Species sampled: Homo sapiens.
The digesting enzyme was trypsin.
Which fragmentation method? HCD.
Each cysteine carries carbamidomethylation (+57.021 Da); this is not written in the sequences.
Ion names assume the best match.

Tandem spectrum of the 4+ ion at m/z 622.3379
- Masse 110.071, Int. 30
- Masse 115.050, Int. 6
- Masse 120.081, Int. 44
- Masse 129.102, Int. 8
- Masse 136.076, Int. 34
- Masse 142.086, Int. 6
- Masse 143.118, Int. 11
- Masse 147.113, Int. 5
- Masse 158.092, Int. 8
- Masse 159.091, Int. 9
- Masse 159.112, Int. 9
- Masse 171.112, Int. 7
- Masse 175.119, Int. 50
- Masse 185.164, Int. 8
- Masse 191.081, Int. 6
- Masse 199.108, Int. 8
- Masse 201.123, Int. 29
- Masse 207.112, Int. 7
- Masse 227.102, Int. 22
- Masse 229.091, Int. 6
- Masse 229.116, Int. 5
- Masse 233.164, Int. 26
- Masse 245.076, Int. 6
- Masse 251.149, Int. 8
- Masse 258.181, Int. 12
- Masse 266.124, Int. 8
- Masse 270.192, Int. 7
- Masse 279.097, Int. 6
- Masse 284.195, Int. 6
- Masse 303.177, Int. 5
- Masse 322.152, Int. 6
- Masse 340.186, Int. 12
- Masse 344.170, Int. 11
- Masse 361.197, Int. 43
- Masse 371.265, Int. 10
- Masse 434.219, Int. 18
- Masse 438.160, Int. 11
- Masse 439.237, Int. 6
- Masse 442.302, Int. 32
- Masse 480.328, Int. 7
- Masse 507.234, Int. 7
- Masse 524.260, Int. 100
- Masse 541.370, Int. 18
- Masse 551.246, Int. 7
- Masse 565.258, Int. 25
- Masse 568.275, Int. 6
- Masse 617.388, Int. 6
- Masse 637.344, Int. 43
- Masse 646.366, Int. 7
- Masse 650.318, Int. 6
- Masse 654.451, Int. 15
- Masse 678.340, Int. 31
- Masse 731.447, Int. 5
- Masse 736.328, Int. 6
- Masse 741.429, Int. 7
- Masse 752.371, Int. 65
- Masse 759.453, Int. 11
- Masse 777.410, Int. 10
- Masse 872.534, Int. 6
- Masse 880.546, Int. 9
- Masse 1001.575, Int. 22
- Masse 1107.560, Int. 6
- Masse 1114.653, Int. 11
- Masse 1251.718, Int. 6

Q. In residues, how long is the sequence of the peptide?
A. 20 residues in total.

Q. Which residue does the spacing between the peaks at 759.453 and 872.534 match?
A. Measured gap 113.081 versus residue mass 113.084: a match to leucine or isoleucine (L/I).

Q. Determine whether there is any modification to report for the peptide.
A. No, none.

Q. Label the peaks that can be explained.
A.
175.119: y(1) +R
361.197: y(2) +W
524.260: y(3) +Y
637.344: y(4) +I
752.371: y(5) +D
1107.560: y(9)
646.366: b(5)
759.453: b(6) +L
872.534: b(7) +L
1001.575: b(8) +E
1114.653: b(9) +L
1251.718: b(10) +H
158.092: y(1)-NH3
344.170: y(2)-NH3
507.234: y(3)-NH3
233.164: a(2)
143.118: internal GL-CO
171.112: internal GL
201.123: internal LD-CO
229.116: internal LD
251.149: internal LH
266.124: internal HQ
110.071: imm(H)
120.081: imm(F)
136.076: imm(Y)
159.091: imm(W)

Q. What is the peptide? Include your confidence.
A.
  LFTRQLLELHQGQGLDIYWR: very strong

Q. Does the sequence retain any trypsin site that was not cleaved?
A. 1; cleavage was missed after R4.

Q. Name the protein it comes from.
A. Geranylgeranyl pyrophosphate synthase (GGPS1, O95749), residues 114 to 133.

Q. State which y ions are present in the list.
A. y1, y2, y3, y4, y5 and y9.